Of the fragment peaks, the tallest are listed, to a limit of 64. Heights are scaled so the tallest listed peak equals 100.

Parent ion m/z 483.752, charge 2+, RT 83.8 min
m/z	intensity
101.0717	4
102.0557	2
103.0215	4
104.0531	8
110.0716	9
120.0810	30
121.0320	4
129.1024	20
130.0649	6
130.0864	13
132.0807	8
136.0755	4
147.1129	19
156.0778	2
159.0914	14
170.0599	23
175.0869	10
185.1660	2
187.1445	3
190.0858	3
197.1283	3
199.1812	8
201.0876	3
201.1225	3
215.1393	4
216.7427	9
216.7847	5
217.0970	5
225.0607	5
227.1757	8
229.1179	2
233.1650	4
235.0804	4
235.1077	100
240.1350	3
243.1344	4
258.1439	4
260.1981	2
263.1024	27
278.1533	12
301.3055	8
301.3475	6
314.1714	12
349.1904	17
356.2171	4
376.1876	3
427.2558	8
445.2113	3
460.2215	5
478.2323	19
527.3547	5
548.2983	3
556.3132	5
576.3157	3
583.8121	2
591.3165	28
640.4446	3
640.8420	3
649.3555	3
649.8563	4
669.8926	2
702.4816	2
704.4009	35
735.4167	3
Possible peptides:
  DFLIEAMK 0.99
Mods: none; Chemical formula: C44H71N9O13S; Monoisotopic mass: 965.4892 Da; Matched intensity: 67%; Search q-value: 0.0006; Measured neutral mass: 965.489 Da
Ions assigned:
102.0557,imm E
104.0531,imm M
120.0810,imm F
129.1024,y1-H2O
130.0864,y1-NH3
147.1129,y1
199.1812,int(LI-CO)
201.0876,int(EA)
215.1393,int(IE-CO)
227.1757,int(LI)
235.1077,a2
243.1344,int(IE)
263.1024,b2
278.1533,y2
314.1714,int(IEA)
349.1904,y3
356.2171,int(LIE)
376.1876,b3
427.2558,int(LIEA)
445.2113,int(IEAM)
460.2215,y4-H2O
478.2323,y4
591.3165,y5
704.4009,y6

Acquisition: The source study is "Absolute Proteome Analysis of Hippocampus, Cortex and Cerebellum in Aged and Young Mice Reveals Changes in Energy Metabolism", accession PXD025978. organism=Mus musculus. Sample conditions: strain: C57BL/10J; extract: SDS lysate, MED FASP LysC and trypsin digest. Proteins were subjected to digestion with trypsin. Data were collected with HCD fragmentation on Q Exactive HF.